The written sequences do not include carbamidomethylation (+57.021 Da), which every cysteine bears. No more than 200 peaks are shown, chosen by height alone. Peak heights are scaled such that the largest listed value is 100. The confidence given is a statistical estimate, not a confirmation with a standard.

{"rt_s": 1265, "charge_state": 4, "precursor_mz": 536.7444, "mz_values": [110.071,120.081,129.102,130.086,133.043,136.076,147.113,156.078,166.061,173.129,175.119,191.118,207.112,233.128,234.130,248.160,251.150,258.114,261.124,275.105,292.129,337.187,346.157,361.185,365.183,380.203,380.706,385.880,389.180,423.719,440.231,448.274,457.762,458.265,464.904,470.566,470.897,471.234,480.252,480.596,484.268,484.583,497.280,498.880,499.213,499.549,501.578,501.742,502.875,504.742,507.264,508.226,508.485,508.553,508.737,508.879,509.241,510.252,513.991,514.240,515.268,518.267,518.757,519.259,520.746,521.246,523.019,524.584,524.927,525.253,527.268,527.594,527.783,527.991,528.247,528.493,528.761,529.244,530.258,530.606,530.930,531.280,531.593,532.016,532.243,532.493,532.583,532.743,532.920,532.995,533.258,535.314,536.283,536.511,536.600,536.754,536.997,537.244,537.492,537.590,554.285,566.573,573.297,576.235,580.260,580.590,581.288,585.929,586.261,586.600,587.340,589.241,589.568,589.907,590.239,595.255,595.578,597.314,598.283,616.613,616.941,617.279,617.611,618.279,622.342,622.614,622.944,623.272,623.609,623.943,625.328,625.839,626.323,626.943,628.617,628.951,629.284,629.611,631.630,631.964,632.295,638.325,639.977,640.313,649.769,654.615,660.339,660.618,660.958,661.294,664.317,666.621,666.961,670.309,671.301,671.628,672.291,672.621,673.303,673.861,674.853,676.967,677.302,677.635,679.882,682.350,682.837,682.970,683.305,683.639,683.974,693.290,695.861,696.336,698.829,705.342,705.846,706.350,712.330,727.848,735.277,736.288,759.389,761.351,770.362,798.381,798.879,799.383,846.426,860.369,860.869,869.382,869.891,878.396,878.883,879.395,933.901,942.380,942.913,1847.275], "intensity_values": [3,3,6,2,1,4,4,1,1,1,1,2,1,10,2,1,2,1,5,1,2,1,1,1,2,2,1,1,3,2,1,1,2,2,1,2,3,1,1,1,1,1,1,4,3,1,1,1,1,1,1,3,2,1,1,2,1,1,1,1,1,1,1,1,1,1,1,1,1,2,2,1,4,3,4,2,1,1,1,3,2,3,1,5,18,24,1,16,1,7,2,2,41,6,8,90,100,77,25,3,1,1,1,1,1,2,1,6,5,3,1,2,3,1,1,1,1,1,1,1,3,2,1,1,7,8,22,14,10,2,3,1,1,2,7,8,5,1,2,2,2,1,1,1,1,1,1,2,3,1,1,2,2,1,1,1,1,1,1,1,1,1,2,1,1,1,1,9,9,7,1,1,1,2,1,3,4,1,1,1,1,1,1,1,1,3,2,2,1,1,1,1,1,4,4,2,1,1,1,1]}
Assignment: PYQCGECGKAFSHSSSLTK - very strong, 99%
PTMs: only the fixed ones
Elemental formula: C90H138N26O31S2
Monoisotopic mass: 2142.9463 Da
Bond coverage: 13 of 18
Order not shown by the fragments: G5-E6, G8-A10, S16-L17
Ions assigned:
| m/z | ion |
|---|---|
| 110.071 | imm. H |
| 120.081 | imm. F |
| 129.102 | y1-18 |
| 130.086 | y1-17 |
| 133.043 | imm. C(cam) |
| 136.076 | imm. Y |
| 147.113 | y1 |
| 233.128 | a2 |
| 234.130 | a2 iso1 |
| 248.160 | y2 |
| 261.124 | b2 |
| 292.129 | int(YQ) |
| 346.157 | int(CGK) |
| 361.185 | a3 |
| 380.203 | y7(2+) |
| 380.706 | y7(2+) iso1 |
| 389.180 | b3 |
| 423.719 | y8(2+) |
| 448.274 | y4 |
| 470.566 | y13(3+) |
| 470.897 | y13(3+) iso1 |
| 471.234 | y13(3+) iso2 |
| 532.243 | parent-18(4+) |
| 532.493 | parent-17(4+) |
| 532.743 | parent-17(4+) iso1 |
| 532.995 | parent-17(4+) iso2 |
| 576.235 | b10(2+) |
| 585.929 | y16(3+) |
| 586.261 | y16(3+) iso1 |
| 586.600 | y16(3+) iso2 |
| 622.342 | y6 |
| 625.328 | y12(2+) |
| 628.617 | y17(3+) |
| 628.951 | y17(3+) iso1 |
| 629.284 | y17(3+) iso2 |
| 649.769 | b11(2+) |
| 666.621 | b18(3+) |
| 666.961 | b18(3+) iso1 |
| 682.970 | y18(3+) |
| 683.305 | y18(3+) iso1 |
| 683.639 | y18(3+) iso2 |
| 683.974 | y18(3+) iso3 |
| 693.290 | b12(2+) |
| 696.336 | y13-18(2+) |
| 705.342 | y13(2+) |
| 705.846 | y13(2+) iso1 |
| 706.350 | y13(2+) iso2 |
| 735.277 | b6 |
| 759.389 | y7 |
| 761.351 | y14-17(2+) |
| 798.381 | y15(2+) |
| 798.879 | y15(2+) iso1 |
| 799.383 | y15(2+) iso2 |
| 846.426 | y8 |
| 869.382 | y16-18(2+) |
| 869.891 | y16-17(2+) |
| 878.396 | y16(2+) |
| 933.901 | y17-17(2+) |

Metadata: Conditions of this sample: run type: standard. Fragmentation used: HCD. The sample consists of synthetic peptides.